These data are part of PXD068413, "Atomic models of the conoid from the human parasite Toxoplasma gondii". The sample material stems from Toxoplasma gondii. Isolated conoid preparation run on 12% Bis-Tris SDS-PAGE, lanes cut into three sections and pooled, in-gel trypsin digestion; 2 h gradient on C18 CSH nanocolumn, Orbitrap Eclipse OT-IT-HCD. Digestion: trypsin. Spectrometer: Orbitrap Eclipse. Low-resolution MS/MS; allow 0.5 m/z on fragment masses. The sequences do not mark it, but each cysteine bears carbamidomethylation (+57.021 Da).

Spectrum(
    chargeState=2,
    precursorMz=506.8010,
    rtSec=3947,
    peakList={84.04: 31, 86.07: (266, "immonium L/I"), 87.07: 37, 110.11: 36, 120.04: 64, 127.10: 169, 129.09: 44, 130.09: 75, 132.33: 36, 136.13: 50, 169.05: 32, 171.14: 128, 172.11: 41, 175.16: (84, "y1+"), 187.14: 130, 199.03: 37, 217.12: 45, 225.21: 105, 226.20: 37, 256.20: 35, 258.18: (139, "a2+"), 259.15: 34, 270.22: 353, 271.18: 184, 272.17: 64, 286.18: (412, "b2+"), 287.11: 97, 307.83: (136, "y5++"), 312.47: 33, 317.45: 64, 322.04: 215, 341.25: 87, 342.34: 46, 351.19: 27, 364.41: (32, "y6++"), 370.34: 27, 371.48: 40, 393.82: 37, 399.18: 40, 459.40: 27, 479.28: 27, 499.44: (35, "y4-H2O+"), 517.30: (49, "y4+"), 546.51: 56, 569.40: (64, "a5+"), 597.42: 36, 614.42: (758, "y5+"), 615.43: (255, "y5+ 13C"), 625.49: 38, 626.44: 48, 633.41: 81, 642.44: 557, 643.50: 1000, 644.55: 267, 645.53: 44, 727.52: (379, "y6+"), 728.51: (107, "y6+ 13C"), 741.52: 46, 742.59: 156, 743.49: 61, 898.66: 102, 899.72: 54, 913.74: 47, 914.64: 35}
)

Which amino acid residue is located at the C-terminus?
R = arginine.

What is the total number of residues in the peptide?
Number of residues: 8.

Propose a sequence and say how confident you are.
VWLPTLQR
How sure: firm, 98%